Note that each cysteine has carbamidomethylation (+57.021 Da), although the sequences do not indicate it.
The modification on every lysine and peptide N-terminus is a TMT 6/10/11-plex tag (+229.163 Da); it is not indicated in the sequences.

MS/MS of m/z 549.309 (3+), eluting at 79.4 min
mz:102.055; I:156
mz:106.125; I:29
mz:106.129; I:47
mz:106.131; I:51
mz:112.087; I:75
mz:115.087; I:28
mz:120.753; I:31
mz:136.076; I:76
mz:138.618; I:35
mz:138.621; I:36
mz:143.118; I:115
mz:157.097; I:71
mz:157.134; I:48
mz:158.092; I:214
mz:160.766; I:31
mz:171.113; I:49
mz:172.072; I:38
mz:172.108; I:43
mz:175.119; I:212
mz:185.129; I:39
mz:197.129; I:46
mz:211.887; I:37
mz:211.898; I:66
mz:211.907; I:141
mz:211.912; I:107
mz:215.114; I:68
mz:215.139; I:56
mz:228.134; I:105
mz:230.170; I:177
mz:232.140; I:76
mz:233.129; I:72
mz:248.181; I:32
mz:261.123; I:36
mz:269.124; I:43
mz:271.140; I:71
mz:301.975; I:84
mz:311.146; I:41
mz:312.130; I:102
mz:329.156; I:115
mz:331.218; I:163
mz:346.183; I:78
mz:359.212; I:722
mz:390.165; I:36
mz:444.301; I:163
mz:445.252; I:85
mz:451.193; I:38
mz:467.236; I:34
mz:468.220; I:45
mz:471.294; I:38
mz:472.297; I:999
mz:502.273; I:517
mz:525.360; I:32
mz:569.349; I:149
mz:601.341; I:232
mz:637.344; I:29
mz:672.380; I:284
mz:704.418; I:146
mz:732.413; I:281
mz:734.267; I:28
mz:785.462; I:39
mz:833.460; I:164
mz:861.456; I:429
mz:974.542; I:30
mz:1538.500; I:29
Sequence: ELPYEIAVGVNGR
Confidence in the match: 99%
Modified residues: only the fixed ones
Elemental formula: C71[13C]4H121N18[15N]O22
Calculated monoisotopic mass: 1644.9038 Da
Matched intensity: 82%
Bonds covered: 12 of 12
Source protein: Exosome complex component RRP40 (Rrp40, Q8IPX7)
Protein positions: 178-190
Neutral mass: 1644.905 Da
Order taken from the database: none
Labelled peaks: 102.055 (immonium E), 112.087 (immonium R-NH3), 136.076 (immonium Y), 143.118 (int. AV-CO), 157.097 (int. VG), 157.134 (int. IA-CO), 158.092 (y1-NH3), 171.113 (int. AV), 172.072 (int. NG), 175.119 (y1), 185.129 (int. IA), 215.114 (y2-NH3), 228.134 (int. AVG), 230.170 (intact tag), 232.140 (y2), 233.129 (int. PY-CO), 261.123 (int. PY), 271.140 (int. GVN), 329.156 (y3-NH3), 331.218 (a1), 346.183 (y3), 359.212 (b1), 390.165 (int. PYE), 444.301 (a2), 445.252 (y4), 472.297 (b2), 502.273 (y5), 569.349 (b3), 601.341 (y6), 672.380 (y7), 704.418 (a4), 732.413 (b4), 785.462 (y8), 833.460 (a5), 861.456 (b5), 974.542 (b6)

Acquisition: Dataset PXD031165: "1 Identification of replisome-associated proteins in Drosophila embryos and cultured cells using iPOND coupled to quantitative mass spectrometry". The sample is from Drosophila melanogaster. Sample conditions: material: whole embryos; time: 3-5 h after egg laying (post-MZT); extract: iPOND streptavidin pull-down of EdU-labelled nascent chromatin; multiplexed conditions: EdU pulse and thymidine chase replicates. Enzyme used for proteolysis: trypsin. Fragmented using HCD.